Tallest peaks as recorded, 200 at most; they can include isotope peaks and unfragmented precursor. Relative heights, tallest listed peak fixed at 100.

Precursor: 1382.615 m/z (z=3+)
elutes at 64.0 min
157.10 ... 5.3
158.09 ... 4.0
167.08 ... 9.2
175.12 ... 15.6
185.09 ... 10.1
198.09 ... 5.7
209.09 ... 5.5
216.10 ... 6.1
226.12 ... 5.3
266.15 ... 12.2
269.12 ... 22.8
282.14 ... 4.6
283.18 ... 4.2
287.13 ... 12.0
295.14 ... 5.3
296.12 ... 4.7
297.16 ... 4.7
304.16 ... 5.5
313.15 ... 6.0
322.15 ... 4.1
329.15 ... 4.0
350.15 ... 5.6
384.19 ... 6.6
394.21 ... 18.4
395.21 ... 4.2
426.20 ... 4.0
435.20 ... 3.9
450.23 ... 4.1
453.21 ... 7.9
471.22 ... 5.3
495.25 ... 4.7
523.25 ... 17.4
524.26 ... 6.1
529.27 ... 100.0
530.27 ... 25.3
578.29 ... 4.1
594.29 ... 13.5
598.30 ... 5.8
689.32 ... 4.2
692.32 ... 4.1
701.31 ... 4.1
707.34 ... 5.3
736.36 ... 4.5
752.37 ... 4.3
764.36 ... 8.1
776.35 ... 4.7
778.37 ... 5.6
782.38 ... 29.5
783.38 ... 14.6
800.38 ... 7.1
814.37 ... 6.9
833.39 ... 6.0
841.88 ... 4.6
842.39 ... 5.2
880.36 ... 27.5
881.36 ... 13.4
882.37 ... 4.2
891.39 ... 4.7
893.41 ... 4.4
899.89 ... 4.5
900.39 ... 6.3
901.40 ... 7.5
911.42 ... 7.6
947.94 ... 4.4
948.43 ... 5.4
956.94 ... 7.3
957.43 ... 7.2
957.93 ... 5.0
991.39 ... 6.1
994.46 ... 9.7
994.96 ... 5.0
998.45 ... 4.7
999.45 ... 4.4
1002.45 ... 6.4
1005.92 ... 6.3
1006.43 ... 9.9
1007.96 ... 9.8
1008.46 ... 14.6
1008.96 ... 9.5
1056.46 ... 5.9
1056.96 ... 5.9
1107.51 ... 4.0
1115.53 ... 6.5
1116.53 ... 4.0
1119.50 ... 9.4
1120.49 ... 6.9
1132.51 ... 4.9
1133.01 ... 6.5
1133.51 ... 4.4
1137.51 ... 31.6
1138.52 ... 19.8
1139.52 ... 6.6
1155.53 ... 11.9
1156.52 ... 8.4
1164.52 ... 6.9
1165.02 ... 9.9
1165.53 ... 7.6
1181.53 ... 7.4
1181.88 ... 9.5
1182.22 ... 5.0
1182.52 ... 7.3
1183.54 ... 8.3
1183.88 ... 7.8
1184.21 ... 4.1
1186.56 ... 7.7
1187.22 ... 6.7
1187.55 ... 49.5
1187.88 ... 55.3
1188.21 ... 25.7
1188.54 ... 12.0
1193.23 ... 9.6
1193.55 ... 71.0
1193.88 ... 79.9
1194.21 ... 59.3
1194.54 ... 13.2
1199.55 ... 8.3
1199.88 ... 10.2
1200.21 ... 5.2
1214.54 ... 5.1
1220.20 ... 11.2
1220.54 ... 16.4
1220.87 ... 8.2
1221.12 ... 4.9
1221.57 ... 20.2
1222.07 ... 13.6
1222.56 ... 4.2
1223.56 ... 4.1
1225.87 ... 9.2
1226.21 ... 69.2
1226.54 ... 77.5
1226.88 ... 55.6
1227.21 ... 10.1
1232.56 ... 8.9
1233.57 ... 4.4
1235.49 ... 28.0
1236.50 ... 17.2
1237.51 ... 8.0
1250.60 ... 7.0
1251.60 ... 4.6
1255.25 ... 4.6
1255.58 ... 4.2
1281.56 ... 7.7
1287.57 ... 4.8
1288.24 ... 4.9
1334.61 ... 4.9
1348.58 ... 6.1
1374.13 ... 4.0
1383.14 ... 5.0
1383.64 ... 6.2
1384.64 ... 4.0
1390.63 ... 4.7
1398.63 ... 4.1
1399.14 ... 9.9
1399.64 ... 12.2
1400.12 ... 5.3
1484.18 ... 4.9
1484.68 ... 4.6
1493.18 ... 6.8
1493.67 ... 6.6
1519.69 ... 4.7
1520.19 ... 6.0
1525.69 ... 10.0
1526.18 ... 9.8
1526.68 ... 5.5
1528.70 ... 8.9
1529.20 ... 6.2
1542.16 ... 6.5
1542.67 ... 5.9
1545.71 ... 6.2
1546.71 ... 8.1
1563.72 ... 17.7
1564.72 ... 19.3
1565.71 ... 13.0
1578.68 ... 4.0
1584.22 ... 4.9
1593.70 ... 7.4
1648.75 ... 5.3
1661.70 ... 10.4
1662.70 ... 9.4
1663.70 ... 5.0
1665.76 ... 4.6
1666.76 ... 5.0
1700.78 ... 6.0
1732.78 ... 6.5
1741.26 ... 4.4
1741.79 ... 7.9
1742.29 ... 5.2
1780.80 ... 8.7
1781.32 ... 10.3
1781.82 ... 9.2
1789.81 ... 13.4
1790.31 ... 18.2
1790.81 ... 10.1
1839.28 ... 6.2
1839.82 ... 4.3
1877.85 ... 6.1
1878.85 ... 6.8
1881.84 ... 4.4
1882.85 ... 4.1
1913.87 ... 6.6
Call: ASQPSPPAQEAGYSTLAQSYTPDHPSELPEEPSS(+79.97)PQER
Estimated confidence: probable
Next best: none in contention
Calculated monoisotopic mass: 4144.8175 Da
Matched intensity: 34%
Backbone bonds with an ion: 15 of 37
Source protein: Microtubule-associated protein 2 (Map2, P20357)
Residues: 622-659
Taxon: Mus musculus
Precursor neutral mass: 4144.823 Da
Order taken from the database: A1-Q3, Q9-Y20, P22-D23, P25-E27, P29-E31, P32-S34, P35-Q36
Annotation: 175.12 -> y1; 304.16 -> y2; 529.27 -> y4; 880.36 -> y7; 1235.49 -> y10; 1348.58 -> y11; 1661.70 -> y14; 899.89 -> y15^2; 1005.92 -> y17^2; 1056.46 -> y18^2; 1741.26 -> y31^2; 287.13 -> b3; 384.19 -> b4; 471.22 -> b5; 736.36 -> b8; 158.09 -> y1-NH3; 598.30 -> y5-H3PO4; 782.38 -> y7-H3PO4; 911.42 -> y8-H3PO4; 991.39 -> y8-H2O; 1137.51 -> y10-H3PO4; 1250.60 -> y11-H3PO4; 1563.72 -> y14-H3PO4; 1700.78 -> y15-H3PO4; 956.94 -> y17-H3PO4^2; 1132.51 -> y20-H3PO4^2; 269.12 -> b3-H2O; 453.21 -> b5-H2O; 1390.63 -> b27-H2O^2; 266.15 -> PPA internal; 282.14 -> PSP internal; 295.14 -> SQP-H2O internal; 297.16 -> PAQ internal; 313.15 -> SQP internal; 322.15 -> HPS internal; 329.15 -> AQE internal; 350.15 -> PDH internal; 394.21 -> PPAQ internal; 426.20 -> PAQE internal; 450.23 -> PSPPA internal; 523.25 -> PPAQE internal; 594.29 -> PPAQEA internal; 395.21 -> PPAQ internal+i; 524.26 -> PPAQE internal+i; 530.27 -> y4+i; 783.38 -> y7-H3PO4+i; 881.36 -> y7+i; 882.37 -> y7+2i; 900.39 -> y15^2+i; 957.43 -> y17-H3PO4^2+i; 957.93 -> y17-H3PO4^2+2i; 1006.43 -> y17^2+i; 1056.96 -> y18^2+i; 1133.01 -> y20-H3PO4^2+i; 1133.51 -> y20-H3PO4^2+2i; 1138.52 -> y10-H3PO4+i; 1139.52 -> y10-H3PO4+2i; 1236.50 -> y10+i; 1237.51 -> y10+2i; 1251.60 -> y11-H3PO4+i; 1564.72 -> y14-H3PO4+i; 1565.71 -> y14-H3PO4+2i; 1662.70 -> y14+i; 1663.70 -> y14+2i

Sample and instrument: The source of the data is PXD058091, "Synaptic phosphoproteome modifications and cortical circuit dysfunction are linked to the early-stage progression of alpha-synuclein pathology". The sample was taken from Mus musculus. Recorded for this sample: strain: C57; material: sensorimotor cortex homogenate; treatment: alpha-synuclein preformed fibrils; time: 3 months post-injection; extract: phosphopeptide enrichment (PolyMAC). Protein digestion was performed with trypsin. Instrument: Orbitrap Fusion Lumos; fragmentation: HCD.